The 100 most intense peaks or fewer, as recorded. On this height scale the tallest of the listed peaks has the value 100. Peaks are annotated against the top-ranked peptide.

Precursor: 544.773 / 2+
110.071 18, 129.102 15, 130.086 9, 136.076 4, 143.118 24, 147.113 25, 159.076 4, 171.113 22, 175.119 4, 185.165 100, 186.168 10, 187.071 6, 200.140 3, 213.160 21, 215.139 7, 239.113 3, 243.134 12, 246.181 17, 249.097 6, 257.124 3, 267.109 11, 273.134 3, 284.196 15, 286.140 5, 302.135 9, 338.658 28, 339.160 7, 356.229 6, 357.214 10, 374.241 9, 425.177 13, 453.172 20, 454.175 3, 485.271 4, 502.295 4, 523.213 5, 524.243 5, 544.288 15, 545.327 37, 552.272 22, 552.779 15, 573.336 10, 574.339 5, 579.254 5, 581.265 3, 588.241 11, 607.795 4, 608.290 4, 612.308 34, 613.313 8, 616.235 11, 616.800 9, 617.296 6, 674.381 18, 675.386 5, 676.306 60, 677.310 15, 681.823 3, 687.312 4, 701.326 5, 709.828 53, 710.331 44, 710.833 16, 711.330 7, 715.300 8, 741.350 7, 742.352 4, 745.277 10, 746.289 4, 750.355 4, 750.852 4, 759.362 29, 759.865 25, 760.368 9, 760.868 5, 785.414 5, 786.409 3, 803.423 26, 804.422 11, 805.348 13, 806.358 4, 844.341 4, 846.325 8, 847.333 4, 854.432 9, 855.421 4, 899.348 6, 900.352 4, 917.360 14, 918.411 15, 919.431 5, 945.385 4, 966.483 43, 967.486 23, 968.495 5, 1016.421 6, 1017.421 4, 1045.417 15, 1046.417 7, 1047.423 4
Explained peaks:
- 175.12: y1 +R
- 579.25: y5
- 676.31: y6 +P
- 338.66: y6^2+
- 805.35: y7 +E
- 171.11: b2 +AV
- 284.20: b3 +L
- 612.31: y6-CH4SO
- 741.35: y7-CH4SO
- 854.43: y8-CH4SO
- 143.12: a2
- 339.16: y6^2+ isotope
- 613.31: y6-CH4SO isotope
- 677.31: y6 isotope
- 742.35: y7-CH4SO isotope
- 806.36: y7 isotope
Match: AVLEPAM[+15.9949]EGR - 99%
Mods: oxidation on M7
Chemical formula: C45H77N13O16S
Intensity explained: 21%
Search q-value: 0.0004
Precursor neutral mass: 1087.531 Da
Order not fixed by the main ion series: A1-V2, A6-G9
Likely also present: IVGEEHYETAQQVK (3+, m/z 544.27): y1 147.11, b2 213.16, y2 246.18, y3 374.24, y4 502.30, y5 573.34, y6 674.38, y7 803.42, y8 966.48

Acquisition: Species of origin: Arabidopsis thaliana. The study searched for regulators of the meiotic recombinase DMC1 stability in Arabidopsis by anti-FLAG immunoprecipitation-mass spectrometry of DMC1-FLAG transgenic plants, with empty-vector (FLAG) plants used to remove background interactors. Candidate interactors were analysed for GO enrichment and DMC1 ubiquitination sites were mapped. Anti-FLAG immunoprecipitation; reduction with DTT, acrylamide alkylation, FASP trypsin digestion; nanoLC (EASY-nLC 1200, C18) coupled to Orbitrap Fusion Lumos, HCD data-dependent MS/MS; Proteome Discoverer/Mascot search with lysine ubiquitination. Sample conditions: treatment: anti-FLAG immunoprecipitation. Digestion: trypsin. The measurements used Orbitrap Fusion Lumos as the mass spectrometer and HCD for fragmentation.